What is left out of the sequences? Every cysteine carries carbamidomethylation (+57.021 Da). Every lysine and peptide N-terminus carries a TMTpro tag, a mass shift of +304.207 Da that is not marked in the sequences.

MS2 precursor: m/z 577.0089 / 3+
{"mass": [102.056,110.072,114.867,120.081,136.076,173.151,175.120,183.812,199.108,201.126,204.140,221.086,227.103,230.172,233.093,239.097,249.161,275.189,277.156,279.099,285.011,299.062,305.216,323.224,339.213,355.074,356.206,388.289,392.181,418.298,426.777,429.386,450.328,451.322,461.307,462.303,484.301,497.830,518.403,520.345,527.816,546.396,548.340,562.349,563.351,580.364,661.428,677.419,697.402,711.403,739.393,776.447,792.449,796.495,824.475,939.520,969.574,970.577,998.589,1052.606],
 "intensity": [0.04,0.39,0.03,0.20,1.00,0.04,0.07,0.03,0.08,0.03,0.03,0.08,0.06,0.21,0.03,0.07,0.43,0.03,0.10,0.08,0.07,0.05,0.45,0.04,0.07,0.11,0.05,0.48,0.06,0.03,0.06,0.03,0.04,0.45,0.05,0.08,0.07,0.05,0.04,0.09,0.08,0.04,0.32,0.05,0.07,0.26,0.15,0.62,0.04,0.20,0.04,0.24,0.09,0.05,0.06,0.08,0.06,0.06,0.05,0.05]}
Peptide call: VEPPDPLPEK, 0.90
Elemental formula: C67[13C]14H131N13[15N]4O23 | Intensity explained: 26% | Bonds covered: 4 of 9 | Observed mass: 1728.005 Da | Residues whose order the peaks leave open: V1-P6
Labelled peaks: 451.322: y1 | 580.364: y2 | 677.419: y3 | 339.213: y3(2+) | 939.520: b6 | 1052.606: b7 | 562.349: y2-18 | 102.056: E immonium | 305.216: whole tag

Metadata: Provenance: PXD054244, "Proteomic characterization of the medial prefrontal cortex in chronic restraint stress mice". The origin of the sample is Mus musculus. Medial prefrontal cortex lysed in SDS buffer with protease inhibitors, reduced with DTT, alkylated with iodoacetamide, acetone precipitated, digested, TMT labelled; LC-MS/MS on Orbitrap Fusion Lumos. Sample conditions: material: medial prefrontal cortex. The protein sample was treated with trypsin for digestion. Spectra were acquired on Orbitrap Fusion Lumos.